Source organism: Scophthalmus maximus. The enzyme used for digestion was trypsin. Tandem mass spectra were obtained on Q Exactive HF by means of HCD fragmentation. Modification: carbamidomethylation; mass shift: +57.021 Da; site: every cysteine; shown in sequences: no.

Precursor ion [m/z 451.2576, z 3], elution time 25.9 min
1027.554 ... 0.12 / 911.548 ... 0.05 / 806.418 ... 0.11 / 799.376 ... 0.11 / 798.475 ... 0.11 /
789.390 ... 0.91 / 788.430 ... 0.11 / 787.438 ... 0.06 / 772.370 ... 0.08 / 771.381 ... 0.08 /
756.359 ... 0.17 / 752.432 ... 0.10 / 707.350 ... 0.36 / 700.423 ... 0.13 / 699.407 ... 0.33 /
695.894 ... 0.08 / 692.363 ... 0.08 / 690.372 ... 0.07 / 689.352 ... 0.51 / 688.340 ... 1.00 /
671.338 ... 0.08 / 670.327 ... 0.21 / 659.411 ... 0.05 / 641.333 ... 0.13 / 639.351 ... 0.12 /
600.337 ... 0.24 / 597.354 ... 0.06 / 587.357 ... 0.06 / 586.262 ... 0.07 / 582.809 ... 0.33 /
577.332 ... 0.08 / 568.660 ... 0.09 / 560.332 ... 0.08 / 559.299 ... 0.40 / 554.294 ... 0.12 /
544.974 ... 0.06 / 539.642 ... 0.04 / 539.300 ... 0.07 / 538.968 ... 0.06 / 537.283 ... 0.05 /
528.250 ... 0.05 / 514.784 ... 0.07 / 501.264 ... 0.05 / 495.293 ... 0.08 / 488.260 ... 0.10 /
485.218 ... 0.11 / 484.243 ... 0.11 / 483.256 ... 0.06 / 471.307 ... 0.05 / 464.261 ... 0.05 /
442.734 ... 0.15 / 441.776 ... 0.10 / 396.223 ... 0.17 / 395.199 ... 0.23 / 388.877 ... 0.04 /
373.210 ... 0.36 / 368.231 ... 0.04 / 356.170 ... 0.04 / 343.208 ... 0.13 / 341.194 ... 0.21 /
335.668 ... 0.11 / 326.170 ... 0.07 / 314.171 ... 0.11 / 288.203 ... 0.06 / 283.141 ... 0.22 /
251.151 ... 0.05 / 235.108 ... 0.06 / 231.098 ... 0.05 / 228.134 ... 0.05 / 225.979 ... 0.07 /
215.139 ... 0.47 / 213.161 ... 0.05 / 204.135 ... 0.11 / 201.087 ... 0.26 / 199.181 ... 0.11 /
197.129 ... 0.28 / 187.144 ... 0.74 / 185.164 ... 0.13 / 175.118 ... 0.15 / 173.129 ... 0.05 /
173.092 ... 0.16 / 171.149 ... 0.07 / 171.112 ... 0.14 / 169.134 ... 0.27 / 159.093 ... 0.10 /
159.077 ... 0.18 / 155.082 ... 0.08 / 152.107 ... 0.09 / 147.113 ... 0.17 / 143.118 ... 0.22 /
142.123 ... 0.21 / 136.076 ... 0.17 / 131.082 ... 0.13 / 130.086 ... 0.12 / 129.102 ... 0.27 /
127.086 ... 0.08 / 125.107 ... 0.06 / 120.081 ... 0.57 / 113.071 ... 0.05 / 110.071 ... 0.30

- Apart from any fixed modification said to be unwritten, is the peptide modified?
  No modification to report.

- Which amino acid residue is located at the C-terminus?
  Lysine (K).

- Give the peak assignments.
  147.113 y1 | 373.210 y3 | 501.264 y4 | 600.337 y5 | 699.407 y6 | 798.475 y7 | 911.548 y8 | 597.354 y11++ | 159.077 b2 | 554.294 b6 | 752.432 b8 | 129.102 y1-H2O | 130.086 y1-NH3 | 483.256 y4-H2O | 484.243 y4-NH3 | 131.082 a2 | 228.134 a3

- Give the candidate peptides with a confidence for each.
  {"ASPGQIVVVQPEK": 0.99}